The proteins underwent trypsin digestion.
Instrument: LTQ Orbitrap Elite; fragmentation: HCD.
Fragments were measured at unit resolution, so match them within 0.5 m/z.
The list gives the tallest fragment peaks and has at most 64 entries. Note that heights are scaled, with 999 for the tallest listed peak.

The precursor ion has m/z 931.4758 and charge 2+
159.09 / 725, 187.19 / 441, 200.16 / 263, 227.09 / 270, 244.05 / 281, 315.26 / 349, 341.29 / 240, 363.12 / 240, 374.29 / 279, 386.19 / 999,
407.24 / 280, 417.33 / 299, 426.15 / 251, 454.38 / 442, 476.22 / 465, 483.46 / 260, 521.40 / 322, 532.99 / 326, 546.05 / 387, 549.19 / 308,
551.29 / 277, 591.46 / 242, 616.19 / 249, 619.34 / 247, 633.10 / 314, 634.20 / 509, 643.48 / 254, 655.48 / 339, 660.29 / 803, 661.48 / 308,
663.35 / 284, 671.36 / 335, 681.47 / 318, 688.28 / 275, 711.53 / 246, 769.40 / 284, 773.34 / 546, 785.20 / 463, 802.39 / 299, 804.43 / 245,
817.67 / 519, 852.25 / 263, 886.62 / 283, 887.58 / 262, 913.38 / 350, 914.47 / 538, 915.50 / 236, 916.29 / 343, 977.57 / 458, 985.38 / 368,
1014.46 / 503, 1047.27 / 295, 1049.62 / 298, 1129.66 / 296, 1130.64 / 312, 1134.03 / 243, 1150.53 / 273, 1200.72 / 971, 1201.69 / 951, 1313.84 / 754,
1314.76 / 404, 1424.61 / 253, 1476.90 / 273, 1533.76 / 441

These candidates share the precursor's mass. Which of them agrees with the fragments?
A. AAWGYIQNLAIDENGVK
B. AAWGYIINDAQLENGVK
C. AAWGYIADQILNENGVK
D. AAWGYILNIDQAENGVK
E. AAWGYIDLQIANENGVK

C = AAWGYIADQILNENGVK. b and y ions matched: 10 for A, 8 for B, 13 for C, 8 for D and 9 for E.

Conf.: 0.99
Peak identities: 386.19 b_4, 1200.72 y_11, 660.29 y_6, 1313.84 y_12, 159.09 Imm-W, 773.34 y_7, 1014.46 y_9, 1533.76 y_14, 1314.76 y_12 iso1, 546.05 y_5, 661.48 y_6 iso1, 549.19 b_5, 417.33 y_4, 1129.66 y_10, 886.62 y_8, 1476.90 y_13